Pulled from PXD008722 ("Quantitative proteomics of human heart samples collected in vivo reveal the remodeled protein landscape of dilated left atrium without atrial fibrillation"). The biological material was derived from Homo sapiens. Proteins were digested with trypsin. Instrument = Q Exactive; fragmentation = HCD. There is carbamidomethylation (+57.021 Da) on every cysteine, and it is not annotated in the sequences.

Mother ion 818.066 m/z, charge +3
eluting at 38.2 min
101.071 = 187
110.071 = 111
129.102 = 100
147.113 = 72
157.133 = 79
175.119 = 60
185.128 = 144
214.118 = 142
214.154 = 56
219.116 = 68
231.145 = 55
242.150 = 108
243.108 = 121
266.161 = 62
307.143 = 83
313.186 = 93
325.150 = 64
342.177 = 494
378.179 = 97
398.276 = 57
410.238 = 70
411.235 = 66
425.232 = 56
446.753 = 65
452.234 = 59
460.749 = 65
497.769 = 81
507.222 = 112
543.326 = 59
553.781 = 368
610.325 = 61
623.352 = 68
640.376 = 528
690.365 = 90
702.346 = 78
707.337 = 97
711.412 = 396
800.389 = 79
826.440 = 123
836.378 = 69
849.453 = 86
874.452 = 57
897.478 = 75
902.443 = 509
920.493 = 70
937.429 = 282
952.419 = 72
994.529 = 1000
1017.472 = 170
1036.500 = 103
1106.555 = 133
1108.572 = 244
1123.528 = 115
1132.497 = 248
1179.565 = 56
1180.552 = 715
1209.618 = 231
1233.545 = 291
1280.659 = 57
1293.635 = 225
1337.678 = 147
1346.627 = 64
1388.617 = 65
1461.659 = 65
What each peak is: 110.071: imm H, 129.102: y1-H2O, 147.113: y1, 242.150: GLA internal, 266.161: b2, 313.186: GLAA internal, 425.232: b8 2+, 452.234: b9-NH3 2+, 460.749: b9 2+, 553.781: b11 2+, 610.325: b12 2+, 690.365: y6, 849.453: b8, 902.443: y8, 920.493: b9, 1017.472: y9, 1106.555: b11, 1132.497: y10, 1233.545: y11, 1346.627: y12, 1461.659: y13
Leading candidate: HKIGNEGLAADLTDDPDTEEALK
Chance of being right: 99%
Modified residues: none
Matched intensity: 29%
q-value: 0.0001
Protein: Striatin-3 (STRN3, Q13033)
Organism: Homo sapiens
Observed mass: 2451.176 Da
Apparently also in the isolation window: ALIGATNPADAPPGTIR/2 at m/z 817.95, with 175.119: y1, 185.128: b2, 543.326: y5, 640.376: y6, 711.412: y7, 826.440: y8, 897.478: y9, 994.529: y10, 1108.572: y11, 1209.618: y12, 1280.659: y13, 1337.678: y14